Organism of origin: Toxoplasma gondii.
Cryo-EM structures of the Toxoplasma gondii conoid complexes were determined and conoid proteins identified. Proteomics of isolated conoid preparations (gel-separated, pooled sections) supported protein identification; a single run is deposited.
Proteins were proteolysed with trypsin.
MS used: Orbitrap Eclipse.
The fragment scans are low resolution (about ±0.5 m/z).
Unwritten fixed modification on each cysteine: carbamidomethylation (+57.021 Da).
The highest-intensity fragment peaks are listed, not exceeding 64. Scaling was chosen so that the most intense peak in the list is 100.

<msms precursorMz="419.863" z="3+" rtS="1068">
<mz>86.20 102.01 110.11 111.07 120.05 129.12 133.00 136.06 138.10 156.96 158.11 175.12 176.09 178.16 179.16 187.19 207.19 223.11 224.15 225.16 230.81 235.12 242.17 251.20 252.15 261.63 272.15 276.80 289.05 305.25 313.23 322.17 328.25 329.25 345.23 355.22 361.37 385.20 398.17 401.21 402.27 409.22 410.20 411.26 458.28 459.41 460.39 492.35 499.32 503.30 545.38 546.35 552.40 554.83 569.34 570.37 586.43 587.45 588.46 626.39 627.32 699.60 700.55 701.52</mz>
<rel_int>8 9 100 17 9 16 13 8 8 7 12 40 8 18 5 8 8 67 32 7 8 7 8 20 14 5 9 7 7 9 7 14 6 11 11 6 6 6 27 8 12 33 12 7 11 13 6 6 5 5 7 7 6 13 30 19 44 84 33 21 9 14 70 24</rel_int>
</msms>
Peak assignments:
* 86.20 = immonium L/I
* 120.05 = immonium F
* 133.00 = a(1)+
* 158.11 = y(1)-NH3+
* 175.12 = y(1)+
* 272.15 = b(2)-NH3+
* 289.05 = b(2)+
* 322.17 = y(2)+
* 345.23 = b(6)++
* 385.20 = b(3)-NH3+
* 402.27 = b(3)+
* 409.22 = y(3)+
* 410.20 = y(3)+ 13C
* 503.30 = b(4)+
* 569.34 = y(4)+
* 626.39 = y(5)+
* 627.32 = y(5)+ 13C
Potential peptides:
1. CKLTEGCSFR (confident, 98%)
Mods: only the fixed ones; Calculated monoisotopic mass: 1256.5642 Da; Bond coverage: 8 of 9; Species: Toxoplasma gondii; Observed mass: 1256.567 Da; Stretches of unproven order: C1-K2